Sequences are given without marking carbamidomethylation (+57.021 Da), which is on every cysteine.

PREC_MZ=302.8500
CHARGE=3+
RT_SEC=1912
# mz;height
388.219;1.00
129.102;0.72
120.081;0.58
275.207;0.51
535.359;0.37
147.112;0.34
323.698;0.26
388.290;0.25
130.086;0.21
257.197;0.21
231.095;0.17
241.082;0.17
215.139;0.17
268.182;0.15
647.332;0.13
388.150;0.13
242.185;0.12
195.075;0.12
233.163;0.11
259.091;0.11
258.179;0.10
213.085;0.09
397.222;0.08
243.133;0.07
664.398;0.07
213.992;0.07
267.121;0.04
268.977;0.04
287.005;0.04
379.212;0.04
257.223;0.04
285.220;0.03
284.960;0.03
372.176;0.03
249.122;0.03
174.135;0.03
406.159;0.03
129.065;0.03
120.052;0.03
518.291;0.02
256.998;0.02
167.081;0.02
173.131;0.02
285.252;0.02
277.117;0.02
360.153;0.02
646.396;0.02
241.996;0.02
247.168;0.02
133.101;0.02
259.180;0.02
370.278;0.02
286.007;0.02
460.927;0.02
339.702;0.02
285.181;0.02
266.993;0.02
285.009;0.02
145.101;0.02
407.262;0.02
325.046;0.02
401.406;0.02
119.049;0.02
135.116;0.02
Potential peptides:
  LEEFIKK, 80%
  ELEFLKK, 10%
More than one peptide fits the precursor and some of the fragments.
Precursor neutral mass: 905.528 Da
Assigned peaks under the best match: y1 147.112, y2 275.207, y3 388.290, y4 535.359, y4^2 268.182, y5 664.398, y6^2 397.222, b2 243.133, b3 372.176, y1-H2O 129.102, y1-NH3 130.086, y2-H2O 257.197, y2-NH3 258.179, y3-H2O 370.278, y5-H2O 646.396, y5-H2O^2 323.698, y6-H2O^2 388.219, a2 215.139, int(EE-CO) 231.095, int(EE-H2O) 241.082, int(IK) 242.185, int(EF-CO) 249.122, int(EE) 259.091, int(EF) 277.117, int(EEF-H2O) 388.150, int(EEF) 406.159, int(EFIK) 518.291, immonium F 120.081

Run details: The biological source of the sample is Homo sapiens. The proteins had been digested by trypsin. Acquired with HCD fragmentation.